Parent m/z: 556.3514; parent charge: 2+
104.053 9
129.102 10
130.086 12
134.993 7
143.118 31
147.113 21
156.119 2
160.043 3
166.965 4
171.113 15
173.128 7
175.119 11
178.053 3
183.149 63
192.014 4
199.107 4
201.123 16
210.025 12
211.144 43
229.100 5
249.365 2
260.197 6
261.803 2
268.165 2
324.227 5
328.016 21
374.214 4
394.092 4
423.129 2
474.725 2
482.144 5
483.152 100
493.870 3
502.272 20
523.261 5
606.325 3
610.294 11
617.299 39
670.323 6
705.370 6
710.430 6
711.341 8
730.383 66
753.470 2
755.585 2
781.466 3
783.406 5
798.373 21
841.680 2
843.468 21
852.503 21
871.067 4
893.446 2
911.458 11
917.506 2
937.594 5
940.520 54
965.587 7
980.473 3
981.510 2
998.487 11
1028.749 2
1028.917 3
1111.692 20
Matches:
#1 ARGVLNVAAIK - 90%
Formula: C49H90N16O13
Intensity explained: 14%
Species: Synechocystis sp.
Order not shown by the fragments: A1-V7
Assignments:
y1 +K	147.11
y2 +I	260.20
b7	710.43
b8 +A	781.47
b9 +A	852.50
b10 +I	965.59
y1-H2O	129.10
y1-NH3	130.09
a8	753.47
a10	937.59
parent	1111.69

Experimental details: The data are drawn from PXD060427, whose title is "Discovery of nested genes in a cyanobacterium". The sample was taken from Synechocystis sp. PCC 6803. The study combined ribosome profiling and deep proteomics to identify nested genes in the cyanobacterium Synechocystis sp. PCC 6803. FLAG-tagged proteins, including nested-gene products and their host-gene products, with sfGFP-FLAG as control, were expressed from a rhamnose-inducible plasmid and subjected to anti-FLAG co-immunoprecipitation in triplicate. Conditions of this sample: strain: PCC 6803 wild type; material: cells; genotype: wild type carrying rhamnose-inducible FLAG-tagged protein plasmid; medium: CD medium, high-density cultivation; time: 24 h after rhamnose induction; extract: anti-FLAG co-immunoprecipitation eluate. The protease used was trypsin. Source instrument: Q Exactive HF. The peak lists were processed by MaxQuant, which moves fragments of known charge to their 1+ m/z.